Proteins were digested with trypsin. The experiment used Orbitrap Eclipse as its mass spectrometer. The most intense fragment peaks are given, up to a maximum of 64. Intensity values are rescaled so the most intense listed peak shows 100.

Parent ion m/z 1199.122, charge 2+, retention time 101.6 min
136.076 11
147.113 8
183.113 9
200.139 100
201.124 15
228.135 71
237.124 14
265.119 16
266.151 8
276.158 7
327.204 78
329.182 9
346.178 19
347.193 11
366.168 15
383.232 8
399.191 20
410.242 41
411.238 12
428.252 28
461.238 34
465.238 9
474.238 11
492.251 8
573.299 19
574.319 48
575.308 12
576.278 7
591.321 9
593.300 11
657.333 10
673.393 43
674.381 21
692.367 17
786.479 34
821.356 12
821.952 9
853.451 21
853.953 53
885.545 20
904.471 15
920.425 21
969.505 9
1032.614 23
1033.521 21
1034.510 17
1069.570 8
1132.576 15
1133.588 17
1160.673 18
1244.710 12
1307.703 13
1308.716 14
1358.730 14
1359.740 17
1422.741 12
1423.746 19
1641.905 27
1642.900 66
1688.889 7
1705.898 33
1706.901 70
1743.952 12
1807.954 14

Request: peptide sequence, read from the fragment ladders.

Taking the precursor at m/z 1199.122 with its charge of 2+, we get a neutral mass of 2396.229 Da.

y ions in order from the C-terminus, measured from water plus a proton (19.018):
y1 147.113: +128.095 = K
y2 276.158: +129.045 = E
y3 347.193: +71.035 = A
y4 461.238: +114.045 = N
y5 574.319: +113.081 = L/I
y6 673.393: +99.074 = V
y7 786.479: +113.086 = L/I
y8 885.545: +99.066 = V
y9 1032.614: +147.069 = F
y ion 1160.673: +128.059 = a gap consistent with Q, or A + G
y ion 1307.703: +147.030 = M(+15.99)
y ion 1422.741: +115.038 = D
y ion 1705.898: +283.157 = a stretch that the mass alone does not identify
From the last y ion to the intact peptide (MH+): 691.34 = a stretch that the mass alone does not identify

b ions, from the N-terminus, starting at a proton (1.007):
b2 228.135: +227.128 = a gap consistent with A + R, or L/I + N, or Q + V
b3 327.204: +99.069 = V
b4 428.252: +101.048 = T
b5 591.321: +163.069 = Y
b6 692.367: +101.046 = T

Putting the steps together: <227.128>VTYT<283.157>DM[Oxidation]<128.059>FVLVLNAEK. This is not a full sequence. Any L could be I.

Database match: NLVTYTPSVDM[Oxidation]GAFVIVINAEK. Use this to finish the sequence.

227.128: NL, 227.127 by calculation
283.157: PSV, 283.153 by calculation
128.059: GA, 128.059 by calculation
The peptide's calculated mass is 2396.230 Da.

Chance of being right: 99%
Peaks accounted for:
m/z 147.113: y1
m/z 276.158: y2
m/z 347.193: y3
m/z 461.238: y4
m/z 574.319: y5
m/z 673.393: y6
m/z 786.479: y7
m/z 885.545: y8
m/z 1032.614: y9
m/z 1160.673: y11
m/z 1307.703: y12
m/z 1422.741: y13
m/z 1705.898: y16
m/z 853.451: y16^2+
m/z 228.135: b2
m/z 327.204: b3
m/z 428.252: b4
m/z 591.321: b5
m/z 692.367: b6
m/z 329.182: y3-H2O
m/z 1358.730: y13-CH4SO
m/z 1688.889: y16-NH3
m/z 1133.588: y21-NH3^2+
m/z 410.242: b4-H2O
m/z 573.299: b5-H2O
m/z 200.139: a2
m/z 183.113: int VT-H2O
m/z 201.124: int VT
m/z 237.124: int TY-CO
m/z 265.119: int TY
m/z 366.168: int TYT
m/z 399.191: int PSVD
m/z 465.238: int VTYT
m/z 136.076: imm. Y
m/z 1308.716: y12 isotope
m/z 1359.740: y13-CH4SO isotope
m/z 1423.746: y13 isotope